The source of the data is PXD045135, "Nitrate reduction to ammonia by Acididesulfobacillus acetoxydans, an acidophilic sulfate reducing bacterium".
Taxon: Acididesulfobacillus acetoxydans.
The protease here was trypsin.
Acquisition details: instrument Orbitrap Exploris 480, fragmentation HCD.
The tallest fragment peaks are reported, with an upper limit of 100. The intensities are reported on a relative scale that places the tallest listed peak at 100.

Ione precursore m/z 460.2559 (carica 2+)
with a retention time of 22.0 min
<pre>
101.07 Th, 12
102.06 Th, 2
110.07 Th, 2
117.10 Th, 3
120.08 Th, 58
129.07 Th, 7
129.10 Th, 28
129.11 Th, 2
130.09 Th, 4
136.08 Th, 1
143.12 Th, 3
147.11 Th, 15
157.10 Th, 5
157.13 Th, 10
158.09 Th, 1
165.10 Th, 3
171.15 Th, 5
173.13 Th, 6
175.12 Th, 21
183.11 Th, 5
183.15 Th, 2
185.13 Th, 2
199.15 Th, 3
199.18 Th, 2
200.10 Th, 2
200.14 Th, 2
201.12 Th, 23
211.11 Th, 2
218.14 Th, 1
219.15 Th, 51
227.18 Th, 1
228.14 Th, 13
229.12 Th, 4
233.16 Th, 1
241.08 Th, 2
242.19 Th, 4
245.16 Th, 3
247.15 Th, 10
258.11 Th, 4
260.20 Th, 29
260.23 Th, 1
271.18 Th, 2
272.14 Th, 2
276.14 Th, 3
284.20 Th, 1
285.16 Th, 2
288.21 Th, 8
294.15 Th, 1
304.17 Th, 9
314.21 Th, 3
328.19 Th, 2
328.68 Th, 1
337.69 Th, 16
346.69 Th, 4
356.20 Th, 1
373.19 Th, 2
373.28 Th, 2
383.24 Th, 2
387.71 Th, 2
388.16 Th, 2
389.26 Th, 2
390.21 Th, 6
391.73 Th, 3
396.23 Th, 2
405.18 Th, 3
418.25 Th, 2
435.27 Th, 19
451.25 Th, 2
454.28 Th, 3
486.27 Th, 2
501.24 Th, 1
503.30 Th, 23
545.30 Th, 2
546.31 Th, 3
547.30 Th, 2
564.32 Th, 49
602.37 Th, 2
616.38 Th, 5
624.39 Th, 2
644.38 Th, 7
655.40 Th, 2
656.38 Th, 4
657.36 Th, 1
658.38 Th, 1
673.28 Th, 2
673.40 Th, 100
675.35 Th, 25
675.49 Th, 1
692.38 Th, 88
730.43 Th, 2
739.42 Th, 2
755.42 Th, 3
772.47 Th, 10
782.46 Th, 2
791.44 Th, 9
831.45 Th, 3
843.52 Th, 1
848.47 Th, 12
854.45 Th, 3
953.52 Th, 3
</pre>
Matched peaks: y5 at 692.38, F immonium at 120.08, y4 at 564.32, internal GV-CO at 129.10, y5-NH3 at 675.35, y1 at 175.12, y3 at 435.27, y5-H2O 2+ at 337.69, b3 at 228.14, y7 at 848.47, a2 at 101.07, y6 at 791.44, y2 at 288.21, b2 at 129.07, internal GV at 157.10, y5 2+ at 346.69, internal QE at 258.11, y4-H2O at 546.31, y7-NH3 at 831.45, y6 2+ at 396.23, p-H2O 2+ at 451.25, E immonium at 102.06, a3 at 200.14, y6-NH3 2+ at 387.71, R immonium at 129.11, internal GVQ at 285.16, y2-NH3 at 271.18, y1-NH3 at 158.09, b4 at 356.20
Putative peptide: AGVQEFLR (prob. 99%)
Formula: C41H66N12O12; Explained intensity: 48%; Cleavages seen: 7 of 7; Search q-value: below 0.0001; Source protein: Endonuclease MutS2 (mutS2, A0A8S0XAJ9); Protein's organism: Acididesulfobacillus acetoxydans; Precursor neutral mass: 918.497 Da; Residues whose order the peaks leave open: none
Another precursor seems to contribute: FVGILTNR (2+), giving b2 at 247.15, b3 at 304.17, y3 at 390.21, y4 at 503.30, y5 at 616.38, y6 at 673.40, y7 at 772.47